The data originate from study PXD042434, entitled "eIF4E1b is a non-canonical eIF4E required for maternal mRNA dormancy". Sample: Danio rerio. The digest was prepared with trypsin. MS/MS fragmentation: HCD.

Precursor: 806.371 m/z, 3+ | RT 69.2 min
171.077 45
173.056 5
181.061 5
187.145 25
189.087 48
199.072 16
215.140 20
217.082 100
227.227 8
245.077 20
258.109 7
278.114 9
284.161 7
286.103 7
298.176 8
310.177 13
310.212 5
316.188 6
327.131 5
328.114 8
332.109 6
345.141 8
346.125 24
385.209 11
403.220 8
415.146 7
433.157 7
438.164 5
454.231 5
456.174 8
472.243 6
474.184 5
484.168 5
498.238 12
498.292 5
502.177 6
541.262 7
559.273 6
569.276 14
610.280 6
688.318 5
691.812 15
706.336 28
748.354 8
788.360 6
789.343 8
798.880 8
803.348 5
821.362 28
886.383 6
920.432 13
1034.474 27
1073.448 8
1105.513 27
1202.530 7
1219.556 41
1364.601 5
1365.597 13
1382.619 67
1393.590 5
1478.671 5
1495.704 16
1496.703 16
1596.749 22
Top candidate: TDESSSTLTIYNANVDHAGMYK
Certainty: very high
Alternatives: none in contention
Share of listed intensity explained: 76%
Bonds covered: 15 of 21
Species: Danio rerio
Measured neutral mass: 2416.091 Da
Order not shown by the fragments: T1-D2, S5-L8, G19-M20, Y21-K22
Assignments:
187.145  internal TL-CO
189.087  a2
199.072  b2-H2O
215.140  internal TL
217.082  b2
245.077  internal DE
278.114  internal YN
298.176  internal TLT-H2O
310.177  y2
316.188  internal TLT
328.114  b3-H2O
332.109  internal DES
346.125  b3
403.220  internal STLT
415.146  b4-H2O
433.157  b4
498.238  y4
502.177  b5-H2O
569.276  y5
610.280  y11 2+
691.812  y12 2+
706.336  y6
748.354  y13 2+
798.880  y14 2+
803.348  b8-H2O
821.362  b8
920.432  y8
1034.474  y9
1105.513  y10
1202.530  y11-NH3
1219.556  y11
1364.601  y12-H2O
1382.619  y12
1478.671  y13-NH3
1495.704  y13
1496.703  y13 isotope
1596.749  b15